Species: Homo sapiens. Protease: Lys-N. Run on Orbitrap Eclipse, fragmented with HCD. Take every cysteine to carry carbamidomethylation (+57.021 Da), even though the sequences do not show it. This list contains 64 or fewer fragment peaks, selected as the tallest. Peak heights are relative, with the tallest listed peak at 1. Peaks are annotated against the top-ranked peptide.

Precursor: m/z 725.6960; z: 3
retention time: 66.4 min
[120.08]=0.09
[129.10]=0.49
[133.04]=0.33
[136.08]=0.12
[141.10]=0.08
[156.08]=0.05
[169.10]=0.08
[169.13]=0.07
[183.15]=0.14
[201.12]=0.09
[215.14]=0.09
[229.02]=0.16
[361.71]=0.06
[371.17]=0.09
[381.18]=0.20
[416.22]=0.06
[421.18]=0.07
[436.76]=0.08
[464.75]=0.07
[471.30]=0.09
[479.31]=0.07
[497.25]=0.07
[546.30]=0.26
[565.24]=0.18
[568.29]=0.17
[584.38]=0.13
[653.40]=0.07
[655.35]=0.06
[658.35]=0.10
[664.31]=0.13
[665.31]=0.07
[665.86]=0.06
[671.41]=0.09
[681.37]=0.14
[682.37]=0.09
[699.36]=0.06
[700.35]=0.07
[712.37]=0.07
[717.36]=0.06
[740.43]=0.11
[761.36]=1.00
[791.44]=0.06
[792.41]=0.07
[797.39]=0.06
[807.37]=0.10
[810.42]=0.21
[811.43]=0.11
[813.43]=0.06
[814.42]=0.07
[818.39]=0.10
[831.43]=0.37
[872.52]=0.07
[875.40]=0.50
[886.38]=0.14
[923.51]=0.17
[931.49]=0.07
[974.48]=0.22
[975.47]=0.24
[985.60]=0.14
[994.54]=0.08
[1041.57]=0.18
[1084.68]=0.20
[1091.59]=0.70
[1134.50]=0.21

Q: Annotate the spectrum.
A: 565.24 -> y4 | 664.31 -> y5 | 761.36 -> y6 | 381.18 -> y6^2 | 875.40 -> y7 | 974.48 -> y8 | 1134.50 -> y9 | 471.30 -> b4 | 584.38 -> b5 | 671.41 -> b6 | 831.43 -> b7 | 416.22 -> b7^2 | 464.75 -> b8^2 | 1041.57 -> b9 | 120.08 -> b2-H2O^2 | 653.40 -> b6-H2O | 813.43 -> b7-H2O | 814.42 -> b7-NH3 | 699.36 -> b12-NH3^2 | 371.17 -> int CPL | 133.04 -> Imm-C(cam)

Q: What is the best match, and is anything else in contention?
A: KQLTLSCPLCVNPVCRET [confident, 99%]
Likely also present: KKISSIQSIVPALEIANAHR (3+, m/z 725.76): 497.25 -> y4 | 568.29 -> y5 | 681.37 -> y6 | 810.42 -> y7 | 872.52 -> b8 | 923.51 -> y8 | 985.60 -> b9 | 994.54 -> y9 | 1084.68 -> b10 | 1091.59 -> y10